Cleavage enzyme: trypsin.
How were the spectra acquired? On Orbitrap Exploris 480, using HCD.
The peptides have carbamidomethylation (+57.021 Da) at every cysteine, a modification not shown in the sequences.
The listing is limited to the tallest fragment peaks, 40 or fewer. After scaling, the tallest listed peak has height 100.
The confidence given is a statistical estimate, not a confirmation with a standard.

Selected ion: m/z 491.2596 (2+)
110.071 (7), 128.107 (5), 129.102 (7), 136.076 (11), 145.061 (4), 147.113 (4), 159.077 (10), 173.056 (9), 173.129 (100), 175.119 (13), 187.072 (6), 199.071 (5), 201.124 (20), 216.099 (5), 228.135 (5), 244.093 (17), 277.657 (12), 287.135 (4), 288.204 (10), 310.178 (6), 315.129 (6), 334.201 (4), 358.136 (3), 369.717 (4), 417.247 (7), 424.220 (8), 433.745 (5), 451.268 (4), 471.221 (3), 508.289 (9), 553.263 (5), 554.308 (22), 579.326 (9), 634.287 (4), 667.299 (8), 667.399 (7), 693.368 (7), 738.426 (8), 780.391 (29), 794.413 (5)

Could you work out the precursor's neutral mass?
From (m/z − 1.00728) × 2 we get 980.505 Da.

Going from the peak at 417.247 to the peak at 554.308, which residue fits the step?
Observed difference: 137.061. Matching residue: histidine (H). Residue mass: 137.059.

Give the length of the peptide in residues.
The peptide has 9 residues.

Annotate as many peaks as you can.
y1 +R	175.119
y2 +I	288.204
y3 +E	417.247
y4 +H	554.308
y4^2+	277.657
y5 +L	667.399
y5^2+	334.201
y6 +A	738.426
y6^2+	369.717
y8^2+ +GA	433.745
b2 +N[Deamidated]G	173.056
b3 +A	244.093
b4 +A	315.129
a2	145.061
a3	216.099
a4	287.135
imm H	110.071

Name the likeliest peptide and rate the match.
N[Deamidated]GAALHEIR (secure, 99%)

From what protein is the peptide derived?
Pyruvate kinase (A0A8R1WK82), residues 312 to 320 (not unique: other genes encoding it, 3).

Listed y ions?
y1, y2, y3, y4, y5, y6 and y8.

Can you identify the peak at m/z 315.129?
m/z 315.129 is due to b4, that is, the first 4 residues (NGAA), charge 1+.